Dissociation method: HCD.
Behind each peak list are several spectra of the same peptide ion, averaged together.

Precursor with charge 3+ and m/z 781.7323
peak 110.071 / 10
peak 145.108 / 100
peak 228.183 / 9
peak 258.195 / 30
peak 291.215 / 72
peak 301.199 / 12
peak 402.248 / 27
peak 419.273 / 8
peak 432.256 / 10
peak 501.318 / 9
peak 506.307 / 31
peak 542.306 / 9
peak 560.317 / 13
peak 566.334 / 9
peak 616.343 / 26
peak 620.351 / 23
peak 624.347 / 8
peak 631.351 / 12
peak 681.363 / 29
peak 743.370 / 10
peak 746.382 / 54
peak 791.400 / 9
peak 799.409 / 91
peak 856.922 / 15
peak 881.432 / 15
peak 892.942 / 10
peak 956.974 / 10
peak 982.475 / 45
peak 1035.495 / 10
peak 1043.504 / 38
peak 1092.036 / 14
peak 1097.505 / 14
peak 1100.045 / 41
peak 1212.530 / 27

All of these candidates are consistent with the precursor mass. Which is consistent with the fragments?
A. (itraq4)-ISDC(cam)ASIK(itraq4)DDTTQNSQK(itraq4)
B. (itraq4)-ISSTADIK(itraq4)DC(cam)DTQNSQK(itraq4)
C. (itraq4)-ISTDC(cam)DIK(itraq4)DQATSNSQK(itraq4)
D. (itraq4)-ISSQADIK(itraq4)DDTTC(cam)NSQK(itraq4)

D, (itraq4)-ISSQADIK(itraq4)DDTTC(cam)NSQK(itraq4).

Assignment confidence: 99%
Fragment annotation: {"145.108": "intact tag", "258.195": "b1", "291.215": "y1", "402.248": "y2-17", "419.273": "y2", "432.256": "b3", "501.318": "internal-DIK(itraq4)", "506.307": "y3", "542.306": "b4-18", "560.317": "b4", "566.334": "b8(2+)", "616.343": "internal-DIK(itraq4)D", "620.351": "y4", "631.351": "b5", "681.363": "b10(2+)", "746.382": "b6", "799.409": "y11(2+)", "856.922": "y12(2+)", "881.432": "y6", "982.475": "y7", "1043.504": "y16(2+)", "1097.505": "y8", "1212.530": "y9"}